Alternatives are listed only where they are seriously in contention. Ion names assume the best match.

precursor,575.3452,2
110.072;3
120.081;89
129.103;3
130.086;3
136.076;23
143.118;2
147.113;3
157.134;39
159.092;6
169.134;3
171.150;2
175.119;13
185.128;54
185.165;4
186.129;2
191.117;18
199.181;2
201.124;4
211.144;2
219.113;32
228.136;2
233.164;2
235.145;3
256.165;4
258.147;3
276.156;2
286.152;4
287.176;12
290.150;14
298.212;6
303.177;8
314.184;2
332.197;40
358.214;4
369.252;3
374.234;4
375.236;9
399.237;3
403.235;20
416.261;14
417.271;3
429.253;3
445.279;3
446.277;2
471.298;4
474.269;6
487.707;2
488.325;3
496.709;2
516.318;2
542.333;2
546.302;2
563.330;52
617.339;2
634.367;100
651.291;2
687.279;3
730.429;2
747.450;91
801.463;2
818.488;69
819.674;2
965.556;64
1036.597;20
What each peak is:
120.08	imm. F
157.13	a2
175.12	y1
185.13	b2
186.13	b2 iso1
191.12	AF-CO internal
219.11	AF internal
256.17	ALA internal
286.15	y2-NH3
290.15	AFA internal
303.18	y2
314.18	b3-H2O
332.20	b3
375.24	a4
399.24	y3-NH3
403.24	b4
416.26	y3
445.28	LAFL internal
488.33	a5
516.32	b5
546.30	y4-NH3
563.33	y4
617.34	y5-NH3
634.37	y5
730.43	y6-NH3
747.45	y6
801.46	y7-NH3
818.49	y7
965.56	y8
1036.60	y9
Top hit: LAFALAFLQR
Confidence: 99%
Modifications: none | Elemental formula: C56H88N14O12 | Error: +4.5 ppm | Explained intensity: 85% | Bond coverage: 9 of 9 | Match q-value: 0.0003 | Species: Rattus norvegicus

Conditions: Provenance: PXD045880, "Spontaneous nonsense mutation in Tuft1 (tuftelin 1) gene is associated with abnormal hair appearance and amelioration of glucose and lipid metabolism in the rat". organism=Rattus norvegicus. Sample conditions: strain: BXH6 recombinant inbred; material: liver; genotype: Tuft1 nonsense mutant. Digestion enzyme: trypsin. Recorded with HCD fragmentation (instrument: Orbitrap Exploris 480).